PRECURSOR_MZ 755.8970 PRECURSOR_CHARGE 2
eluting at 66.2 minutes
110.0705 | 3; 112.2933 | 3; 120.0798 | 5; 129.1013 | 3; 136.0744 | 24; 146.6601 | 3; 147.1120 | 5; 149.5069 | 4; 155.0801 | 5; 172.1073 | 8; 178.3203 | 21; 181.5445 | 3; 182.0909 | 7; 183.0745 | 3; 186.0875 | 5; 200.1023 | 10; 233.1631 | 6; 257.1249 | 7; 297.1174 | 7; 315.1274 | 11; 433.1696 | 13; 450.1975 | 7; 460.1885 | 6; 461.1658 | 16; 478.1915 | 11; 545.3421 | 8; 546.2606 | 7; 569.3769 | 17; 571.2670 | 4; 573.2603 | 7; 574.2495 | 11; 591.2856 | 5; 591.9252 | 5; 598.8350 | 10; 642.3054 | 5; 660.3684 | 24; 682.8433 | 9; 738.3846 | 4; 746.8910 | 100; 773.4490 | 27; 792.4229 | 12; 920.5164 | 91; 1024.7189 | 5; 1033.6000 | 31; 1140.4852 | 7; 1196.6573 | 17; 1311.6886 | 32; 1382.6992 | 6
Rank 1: QADYIFIDEIRK [very strong, 99%]
Modifications: none | Chemical formula: C69H107N17O21 | Precursor mass error: -2.2 ppm | Intensity explained: 76% | Bonds covered: 8 of 11 | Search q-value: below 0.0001 | Neutral mass: 1509.779 Da | Cleavage: one end was not made by the enzyme
Fragment matches: [(147.11, "y1"), (545.34, "y4"), (660.37, "y5"), (773.45, "y6"), (920.52, "y7"), (1033.60, "y8"), (1196.66, "y9"), (598.84, "y9++"), (1311.69, "y10"), (200.10, "b2"), (315.13, "b3"), (478.19, "b4"), (682.84, "b11++"), (129.10, "y1-H2O"), (182.09, "b2-H2O"), (183.07, "b2-NH3"), (297.12, "b3-H2O"), (461.17, "b4-NH3"), (573.26, "b5-H2O"), (574.25, "b5-NH3"), (172.11, "a2"), (450.20, "a4"), (746.89, "precursor-H2O++"), (120.08, "immonium F"), (136.07, "immonium Y")]

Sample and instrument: Species listed for the study: Yarrowia lipolytica and Rhodotorula toruloides. Conditions of this sample: strain: IFO0880; material: cells; method: label-free data-dependent acquisition, Orbitrap Fusion Lumos. Enzyme: trypsin. Fragmentation technique: HCD.